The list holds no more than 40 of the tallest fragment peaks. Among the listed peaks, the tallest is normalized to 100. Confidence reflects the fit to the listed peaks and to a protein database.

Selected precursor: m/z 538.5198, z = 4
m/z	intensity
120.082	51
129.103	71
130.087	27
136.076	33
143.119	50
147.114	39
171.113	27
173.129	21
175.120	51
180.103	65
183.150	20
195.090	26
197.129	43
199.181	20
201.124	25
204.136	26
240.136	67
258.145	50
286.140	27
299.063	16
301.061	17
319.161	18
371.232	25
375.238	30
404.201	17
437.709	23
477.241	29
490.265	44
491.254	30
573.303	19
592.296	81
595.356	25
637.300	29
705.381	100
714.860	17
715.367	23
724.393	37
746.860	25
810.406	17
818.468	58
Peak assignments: 120.082 [F immonium]; 129.103 [y1-H2O]; 130.087 [y1-NH3]; 147.114 [y1]; 197.129 [b2-CH4SO]; 201.124 [y2-NH3]; 404.201 [y7++]; 592.296 [y11-H2O++]; 714.860 [y14-CH4SO++]; 715.367 [y14-CH4SO++ iso1]; 746.860 [y14++]
Call: IM(+15.99)GLDLPHGGHLSHGFM(+15.99)TAK 0.60; else another sequence or form 0.40
Precursor neutral mass: 2150.050 Da

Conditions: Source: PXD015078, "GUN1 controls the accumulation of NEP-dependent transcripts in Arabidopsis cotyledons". Sample species: Arabidopsis thaliana. Conditions of this sample: strain: Col-0; genotype: wild type; material: seedlings (cotyledons); treatment: lincomycin; time: 6 days after sowing; extract: soluble protein fraction. Digestion: trypsin. The mass spectrometer was Q Exactive.